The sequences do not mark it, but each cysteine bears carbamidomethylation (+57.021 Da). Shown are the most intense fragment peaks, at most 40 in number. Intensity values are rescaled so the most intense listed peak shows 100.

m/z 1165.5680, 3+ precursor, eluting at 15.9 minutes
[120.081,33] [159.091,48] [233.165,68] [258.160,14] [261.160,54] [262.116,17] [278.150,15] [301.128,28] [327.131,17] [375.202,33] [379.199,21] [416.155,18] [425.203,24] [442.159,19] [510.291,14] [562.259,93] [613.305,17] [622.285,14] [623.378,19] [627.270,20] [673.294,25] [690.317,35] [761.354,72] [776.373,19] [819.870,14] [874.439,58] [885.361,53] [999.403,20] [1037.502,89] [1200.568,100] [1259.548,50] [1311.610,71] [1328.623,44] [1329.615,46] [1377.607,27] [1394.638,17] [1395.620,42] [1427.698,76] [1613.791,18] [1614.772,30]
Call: LFNPNDDGKEEPPTTLLWVQYYLAQHYDK (highly likely)
Formula: C162H232N38O49
Theoretical neutral mass: 3493.6830 Da
Share of listed intensity explained: 81%
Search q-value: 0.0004
Neutral mass: 3493.682 Da
Order not fixed by the main ion series: L1-F2, P4-E11, P12-L17, Y27-K29
Interpreted peaks:
* 1200.568 = y9
* 562.259 = y4
* 1037.502 = y8
* 1427.698 = y11
* 761.354 = y6
* 1311.610 = y10-17
* 233.165 = a2
* 874.439 = y7
* 261.160 = b2
* 1259.548 = b11
* 159.091 = immonium W
* 1329.615 = y10 isotope
* 1328.623 = y10
* 690.317 = y5
* 375.202 = b3
* 120.081 = immonium F
* 301.128 = int. HY
* 673.294 = y5-17
* 425.203 = y3
* 627.270 = int. PNDDGK
* 623.378 = int. PPTTLL
* 442.159 = int. PNDD
* 1613.791 = y12
* 416.155 = int. HYD
* 262.116 = int. FN
* 327.131 = int. YY
* 819.870 = b15-17^2+
* 510.291 = int. PPTTL

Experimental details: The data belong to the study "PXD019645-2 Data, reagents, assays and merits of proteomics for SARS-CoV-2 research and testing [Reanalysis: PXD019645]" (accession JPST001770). Peptides were produced with trypsin as the protease. What were the spectra measured on? Orbitrap Fusion Lumos.